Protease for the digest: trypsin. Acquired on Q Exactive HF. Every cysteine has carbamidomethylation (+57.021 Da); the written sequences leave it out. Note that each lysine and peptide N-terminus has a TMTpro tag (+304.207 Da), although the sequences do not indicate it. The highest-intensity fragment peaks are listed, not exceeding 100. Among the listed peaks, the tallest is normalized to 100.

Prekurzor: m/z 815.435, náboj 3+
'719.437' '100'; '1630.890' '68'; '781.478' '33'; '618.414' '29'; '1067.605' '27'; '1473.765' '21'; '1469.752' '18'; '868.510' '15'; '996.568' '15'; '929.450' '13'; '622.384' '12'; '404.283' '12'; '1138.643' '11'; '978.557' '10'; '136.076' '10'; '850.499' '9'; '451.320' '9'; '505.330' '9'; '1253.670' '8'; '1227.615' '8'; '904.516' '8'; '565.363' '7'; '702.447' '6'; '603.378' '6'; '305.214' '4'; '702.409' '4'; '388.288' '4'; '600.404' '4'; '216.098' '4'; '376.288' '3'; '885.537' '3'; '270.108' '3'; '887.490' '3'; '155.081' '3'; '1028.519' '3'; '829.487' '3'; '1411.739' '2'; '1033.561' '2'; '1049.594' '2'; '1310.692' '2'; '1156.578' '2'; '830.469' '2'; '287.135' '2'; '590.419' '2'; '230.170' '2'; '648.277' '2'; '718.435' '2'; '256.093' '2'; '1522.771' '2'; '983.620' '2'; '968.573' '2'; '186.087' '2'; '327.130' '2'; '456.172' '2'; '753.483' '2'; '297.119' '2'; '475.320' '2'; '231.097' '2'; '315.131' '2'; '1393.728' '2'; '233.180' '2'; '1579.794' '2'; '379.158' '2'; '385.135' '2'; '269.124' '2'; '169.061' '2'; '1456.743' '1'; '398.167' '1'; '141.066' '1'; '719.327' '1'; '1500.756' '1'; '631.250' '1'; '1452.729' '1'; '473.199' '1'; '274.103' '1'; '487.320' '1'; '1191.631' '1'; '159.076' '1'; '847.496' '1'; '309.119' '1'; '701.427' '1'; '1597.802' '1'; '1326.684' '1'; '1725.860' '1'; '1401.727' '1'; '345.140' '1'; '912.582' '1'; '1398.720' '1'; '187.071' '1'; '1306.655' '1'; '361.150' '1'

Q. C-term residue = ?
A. K, that is, lysine.

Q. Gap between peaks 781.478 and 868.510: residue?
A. With a residue mass of 87.032, serine (S) matches the gap of 87.032.

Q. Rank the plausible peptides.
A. VTIYSQAADGTEGQPGNK, probability 0.99

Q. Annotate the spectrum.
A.
mz,ion
451.320,y1+
565.363,y2+
622.384,y3+
719.437,y4+
847.496,y5+
904.516,y6+
1033.561,y7+
1191.631,y9+
1306.655,y10+
404.283,b1+
505.330,b2+
618.414,b3+
781.478,b4+
868.510,b5+
996.568,b6+
1067.605,b7+
1138.643,b8+
1253.670,b9+
1310.692,b10+
1411.739,b11+
1597.802,b13+
1725.860,b14+
701.427,y4-H2O+
702.409,y4-NH3+
830.469,y5-NH3+
887.490,y6-NH3+
487.320,b2-H2O+
600.404,b3-H2O+
850.499,b5-H2O+
978.557,b6-H2O+
1049.594,b7-H2O+
1393.728,b11-H2O+
1522.771,b12-H2O+
1579.794,b13-H2O+
376.288,a1+
590.419,a3+
753.483,a4+
968.573,a6+
141.066,internal GT-H2O
155.081,internal PG
159.076,internal GT
186.087,internal GQ
187.071,internal AD
216.098,internal SQ
231.097,internal TE
256.093,internal DGT-H2O
269.124,internal PGN
274.103,internal DGT
287.135,internal SQA
297.119,internal EGQ-H2O
315.131,internal EGQ
345.140,internal ADGT
361.150,internal YSQ-H2O
379.158,internal YSQ
136.076,Y immonium
305.214,cleaved tag

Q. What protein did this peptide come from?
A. protein-tyrosine-phosphatase (Ptprj, A0A0G2JXZ9), residues 360 to 377 (not unique: other genes encoding it, 1).

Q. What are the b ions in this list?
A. b1, b2, b3, b4, b5, b6, b7, b8, b9, b10, b11, b13 and b14.

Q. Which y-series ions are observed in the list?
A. y1, y2, y3, y4, y5, y6, y7, y9 and y10.